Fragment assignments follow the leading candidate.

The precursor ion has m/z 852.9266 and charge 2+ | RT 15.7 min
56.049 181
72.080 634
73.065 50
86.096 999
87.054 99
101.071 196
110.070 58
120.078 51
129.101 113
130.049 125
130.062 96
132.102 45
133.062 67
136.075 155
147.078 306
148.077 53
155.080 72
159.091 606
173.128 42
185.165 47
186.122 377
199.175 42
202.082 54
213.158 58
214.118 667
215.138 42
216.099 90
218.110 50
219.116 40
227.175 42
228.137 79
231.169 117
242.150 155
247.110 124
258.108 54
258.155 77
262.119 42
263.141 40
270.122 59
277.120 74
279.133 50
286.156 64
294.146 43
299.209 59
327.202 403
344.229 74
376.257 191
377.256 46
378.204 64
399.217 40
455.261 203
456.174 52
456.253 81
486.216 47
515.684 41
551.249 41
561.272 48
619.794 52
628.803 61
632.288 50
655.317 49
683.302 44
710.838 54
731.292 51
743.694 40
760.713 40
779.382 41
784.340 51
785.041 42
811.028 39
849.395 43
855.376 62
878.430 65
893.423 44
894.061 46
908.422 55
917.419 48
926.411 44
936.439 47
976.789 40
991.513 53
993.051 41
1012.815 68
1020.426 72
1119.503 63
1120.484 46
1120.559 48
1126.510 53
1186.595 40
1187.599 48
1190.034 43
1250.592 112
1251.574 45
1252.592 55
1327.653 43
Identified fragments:
132.102: y1
231.169: y2
378.204: y3
1250.592: y12
214.118: b2
327.202: b3
455.261: b4
1327.653: b13
213.158: y2-H2O
1186.595: y12-CH4SO
87.054: a1
186.122: a2
299.209: a3
486.216: internal PSSVD
72.080: imm V
86.096: imm L/I
101.071: imm Q
1187.599: y12-CH4SO+i
Peptide candidates:
#1 NVLQPSSVDSQTAM(+15.99)VL | 0.65
Neutral mass: 1703.839 Da

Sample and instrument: Digestion was done with trypsin. The instrument in this experiment was 6550 iFunnel Q-TOF LC/MS.